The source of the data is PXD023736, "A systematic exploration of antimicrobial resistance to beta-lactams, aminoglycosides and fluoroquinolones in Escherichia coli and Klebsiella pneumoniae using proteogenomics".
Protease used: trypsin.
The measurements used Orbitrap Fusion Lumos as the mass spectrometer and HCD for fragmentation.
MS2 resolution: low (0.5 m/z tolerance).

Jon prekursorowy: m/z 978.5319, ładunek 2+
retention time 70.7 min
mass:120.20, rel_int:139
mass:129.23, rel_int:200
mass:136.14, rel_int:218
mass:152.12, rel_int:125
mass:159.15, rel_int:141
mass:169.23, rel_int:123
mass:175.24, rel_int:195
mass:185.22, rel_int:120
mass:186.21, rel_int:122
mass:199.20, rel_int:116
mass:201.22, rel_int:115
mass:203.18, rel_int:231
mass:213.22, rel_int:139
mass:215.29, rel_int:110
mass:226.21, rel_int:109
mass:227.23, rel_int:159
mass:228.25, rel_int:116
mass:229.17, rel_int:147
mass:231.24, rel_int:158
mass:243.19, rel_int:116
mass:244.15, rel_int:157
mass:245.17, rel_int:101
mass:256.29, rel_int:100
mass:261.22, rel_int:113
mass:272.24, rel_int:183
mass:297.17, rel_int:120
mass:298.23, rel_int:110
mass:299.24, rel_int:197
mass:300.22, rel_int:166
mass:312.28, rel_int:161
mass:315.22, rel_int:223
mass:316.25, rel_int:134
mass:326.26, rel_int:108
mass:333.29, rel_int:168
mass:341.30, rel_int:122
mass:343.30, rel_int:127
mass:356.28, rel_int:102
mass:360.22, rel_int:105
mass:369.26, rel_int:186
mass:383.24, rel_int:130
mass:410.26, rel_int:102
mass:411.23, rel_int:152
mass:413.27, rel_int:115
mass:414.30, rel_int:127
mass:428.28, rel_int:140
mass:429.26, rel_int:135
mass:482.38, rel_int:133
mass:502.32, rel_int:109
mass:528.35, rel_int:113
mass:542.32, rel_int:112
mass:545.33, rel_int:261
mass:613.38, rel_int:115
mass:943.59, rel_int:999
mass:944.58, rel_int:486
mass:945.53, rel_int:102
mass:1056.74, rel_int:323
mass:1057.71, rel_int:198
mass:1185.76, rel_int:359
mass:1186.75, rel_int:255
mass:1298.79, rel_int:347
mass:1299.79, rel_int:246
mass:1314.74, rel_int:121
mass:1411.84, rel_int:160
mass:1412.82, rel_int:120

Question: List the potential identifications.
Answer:
#1 MVENALLEIPTGLIEASR, secure

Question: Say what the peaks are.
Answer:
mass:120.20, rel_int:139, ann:?
mass:129.23, rel_int:200, ann:?
mass:136.14, rel_int:218, ann:?
mass:152.12, rel_int:125, ann:?
mass:159.15, rel_int:141, ann:?
mass:169.23, rel_int:123, ann:?
mass:175.24, rel_int:195, ann:y1
mass:185.22, rel_int:120, ann:?
mass:186.21, rel_int:122, ann:?
mass:199.20, rel_int:116, ann:?
mass:201.22, rel_int:115, ann:?
mass:203.18, rel_int:231, ann:a2
mass:213.22, rel_int:139, ann:b2-H2O
mass:215.29, rel_int:110, ann:?
mass:226.21, rel_int:109, ann:?
mass:227.23, rel_int:159, ann:?
mass:228.25, rel_int:116, ann:?
mass:229.17, rel_int:147, ann:?
mass:231.24, rel_int:158, ann:b2
mass:243.19, rel_int:116, ann:?
mass:244.15, rel_int:157, ann:?
mass:245.17, rel_int:101, ann:?
mass:256.29, rel_int:100, ann:?
mass:261.22, rel_int:113, ann:?
mass:272.24, rel_int:183, ann:?
mass:297.17, rel_int:120, ann:?
mass:298.23, rel_int:110, ann:?
mass:299.24, rel_int:197, ann:?
mass:300.22, rel_int:166, ann:?
mass:312.28, rel_int:161, ann:?
mass:315.22, rel_int:223, ann:y3-H2O
mass:316.25, rel_int:134, ann:?
mass:326.26, rel_int:108, ann:?
mass:333.29, rel_int:168, ann:y3
mass:341.30, rel_int:122, ann:?
mass:343.30, rel_int:127, ann:?
mass:356.28, rel_int:102, ann:?
mass:360.22, rel_int:105, ann:b3
mass:369.26, rel_int:186, ann:?
mass:383.24, rel_int:130, ann:?
mass:410.26, rel_int:102, ann:?
mass:411.23, rel_int:152, ann:?
mass:413.27, rel_int:115, ann:?
mass:414.30, rel_int:127, ann:?
mass:428.28, rel_int:140, ann:?
mass:429.26, rel_int:135, ann:?
mass:482.38, rel_int:133, ann:?
mass:502.32, rel_int:109, ann:?
mass:528.35, rel_int:113, ann:b5-NH3
mass:542.32, rel_int:112, ann:?
mass:545.33, rel_int:261, ann:b5
mass:613.38, rel_int:115, ann:?
mass:943.59, rel_int:999, ann:y9
mass:944.58, rel_int:486, ann:y9 iso1
mass:945.53, rel_int:102, ann:?
mass:1056.74, rel_int:323, ann:y10
mass:1057.71, rel_int:198, ann:y10 iso1
mass:1185.76, rel_int:359, ann:y11
mass:1186.75, rel_int:255, ann:y11 iso1
mass:1298.79, rel_int:347, ann:y12
mass:1299.79, rel_int:246, ann:y12 iso1
mass:1314.74, rel_int:121, ann:?
mass:1411.84, rel_int:160, ann:y13
mass:1412.82, rel_int:120, ann:y13 iso1

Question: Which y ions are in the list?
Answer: y1, y3, y9, y10, y11, y12 and y13.

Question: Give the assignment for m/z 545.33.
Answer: m/z 545.33 corresponds to b5, i.e. the first 5 residues (MVENA), charge 1+.